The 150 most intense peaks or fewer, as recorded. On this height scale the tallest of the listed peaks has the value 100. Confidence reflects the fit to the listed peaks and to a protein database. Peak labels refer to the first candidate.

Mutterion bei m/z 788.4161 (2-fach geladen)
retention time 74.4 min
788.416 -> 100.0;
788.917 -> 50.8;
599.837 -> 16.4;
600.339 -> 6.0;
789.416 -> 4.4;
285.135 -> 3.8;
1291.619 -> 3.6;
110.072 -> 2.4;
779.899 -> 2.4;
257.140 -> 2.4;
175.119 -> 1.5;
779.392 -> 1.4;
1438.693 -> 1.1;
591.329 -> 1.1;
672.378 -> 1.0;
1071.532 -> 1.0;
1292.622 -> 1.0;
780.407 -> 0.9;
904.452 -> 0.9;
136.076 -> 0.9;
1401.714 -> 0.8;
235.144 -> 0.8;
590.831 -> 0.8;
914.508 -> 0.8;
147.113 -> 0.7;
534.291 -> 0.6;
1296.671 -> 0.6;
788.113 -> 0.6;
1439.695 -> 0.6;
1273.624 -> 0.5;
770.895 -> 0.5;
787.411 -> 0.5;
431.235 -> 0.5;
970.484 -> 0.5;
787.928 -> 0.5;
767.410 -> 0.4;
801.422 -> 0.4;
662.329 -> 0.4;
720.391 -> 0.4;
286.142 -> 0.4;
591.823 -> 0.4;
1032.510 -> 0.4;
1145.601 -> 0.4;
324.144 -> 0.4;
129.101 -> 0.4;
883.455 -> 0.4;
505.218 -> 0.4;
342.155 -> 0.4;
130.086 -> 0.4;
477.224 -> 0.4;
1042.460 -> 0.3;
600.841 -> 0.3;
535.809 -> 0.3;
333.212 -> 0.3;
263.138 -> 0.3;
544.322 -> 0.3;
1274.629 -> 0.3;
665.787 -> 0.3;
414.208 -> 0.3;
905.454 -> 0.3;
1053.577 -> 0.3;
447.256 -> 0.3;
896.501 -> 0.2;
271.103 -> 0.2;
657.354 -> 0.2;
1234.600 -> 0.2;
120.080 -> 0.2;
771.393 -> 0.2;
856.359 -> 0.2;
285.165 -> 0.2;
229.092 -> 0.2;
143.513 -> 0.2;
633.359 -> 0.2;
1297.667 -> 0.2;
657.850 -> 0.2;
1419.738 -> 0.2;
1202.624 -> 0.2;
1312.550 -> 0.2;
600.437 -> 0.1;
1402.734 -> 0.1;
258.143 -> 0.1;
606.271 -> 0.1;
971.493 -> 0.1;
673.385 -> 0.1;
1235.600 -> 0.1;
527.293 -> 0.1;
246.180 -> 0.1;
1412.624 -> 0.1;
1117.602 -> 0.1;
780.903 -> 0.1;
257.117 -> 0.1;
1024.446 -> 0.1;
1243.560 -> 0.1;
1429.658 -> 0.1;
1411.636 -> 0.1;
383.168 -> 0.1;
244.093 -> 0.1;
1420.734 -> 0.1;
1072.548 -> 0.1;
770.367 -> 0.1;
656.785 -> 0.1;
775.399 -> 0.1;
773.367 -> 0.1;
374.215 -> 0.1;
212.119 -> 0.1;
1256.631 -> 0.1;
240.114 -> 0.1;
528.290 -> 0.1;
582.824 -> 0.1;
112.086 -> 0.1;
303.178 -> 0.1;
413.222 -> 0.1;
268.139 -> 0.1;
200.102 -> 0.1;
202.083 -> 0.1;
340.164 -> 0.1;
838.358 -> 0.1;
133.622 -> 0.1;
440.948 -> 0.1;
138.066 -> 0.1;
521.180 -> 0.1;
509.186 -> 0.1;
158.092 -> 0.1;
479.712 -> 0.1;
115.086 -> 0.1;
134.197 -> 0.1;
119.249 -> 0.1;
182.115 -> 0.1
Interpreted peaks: 175.119 [y(1)] | 303.178 [y(2)] | 374.215 [y(3)] | 431.235 [y(4)] | 544.322 [y(5)] | 672.378 [y(6)] | 801.422 [y(7)] | 914.508 [y(8)] | 535.809 [y(9)^2+] | 599.837 [y(10)^2+] | 657.354 [y(11)^2+] | 263.138 [b(2)] | 662.329 [b(5)] | 775.399 [b(6)] | 904.452 [b(7)] | 1032.510 [b(8)] | 1145.601 [b(9)] | 1202.624 [b(10)] | 1401.714 [b(12)] | 158.092 [y(1)-NH3] | 414.208 [y(4)-NH3] | 527.293 [y(5)-NH3] | 896.501 [y(8)-H2O] | 1053.577 [y(9)-NH3] | 590.831 [y(10)-H2O^2+] | 591.329 [y(10)-NH3^2+] | 1296.671 [y(11)-NH3] | 1256.631 [b(11)-NH3] | 235.144 [a(2)] | 1117.602 [a(9)] | 779.899 [precursor-NH3^2+] | 788.416 [precursor^2+] | 200.102 [internal AQ] | 244.093 [internal DQ] | 112.086 [immonium R-NH3] | 136.076 [immonium Y] | 600.339 [y(10)^2+ iso1] | 600.841 [y(10)^2+ iso2] | 657.850 [y(11)^2+ iso1] | 673.385 [y(6) iso1] | 780.407 [precursor-NH3^2+ iso1] | 780.903 [precursor-NH3^2+ iso2] | 788.917 [precursor^2+ iso1] | 789.416 [precursor^2+ iso2] | 905.454 [b(7) iso1] | 1297.667 [y(11)-NH3 iso1]
Candidate sequences: {"YVDQRLEQLGAQR": "99%"}
Formula: C67H110N22O22
Error: +0.7 ppm
Intensity explained: 86%
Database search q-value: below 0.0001
Source protein: NADPH--cytochrome P450 reductase (Por, P37040)
Location: 187-199
Protein's organism: Mus musculus
Measured neutral mass: 1574.818 Da
Likely interfering peptide: HFGYTSYSVSNSVK [z=2] - 147.113 [y(1)] | 246.180 [y(2)] | 285.135 [b(2)] | 333.212 [y(3)] | 342.155 [b(3)] | 447.256 [y(4)] | 505.218 [b(4)] | 534.291 [y(5)] | 606.271 [b(5)] | 633.359 [y(6)] | 720.391 [y(7)] | 856.359 [b(7)] | 883.455 [y(8)] | 970.484 [y(9)] | 1042.460 [b(9)] | 1071.532 [y(10)] | 1234.600 [y(11)] | 1291.619 [y(12)] | 1438.693 [y(13)]

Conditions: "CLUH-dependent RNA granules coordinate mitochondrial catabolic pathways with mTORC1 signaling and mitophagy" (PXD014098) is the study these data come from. Taxonomy: Mus musculus. The study asks how the mRNA-binding protein CLUH organises mitochondrial metabolism in liver cells in response to nutrients. Label-free proteomics compared primary hepatocytes from liver-specific Cluh knockout mice and wild-type littermates, under basal glucose-rich medium and after 2 h of HBSS starvation. Sample details: material: primary hepatocytes; genotype: liver-specific Cluh knockout. Proteins were cut into peptides with trypsin. Measured on Q Exactive (HCD).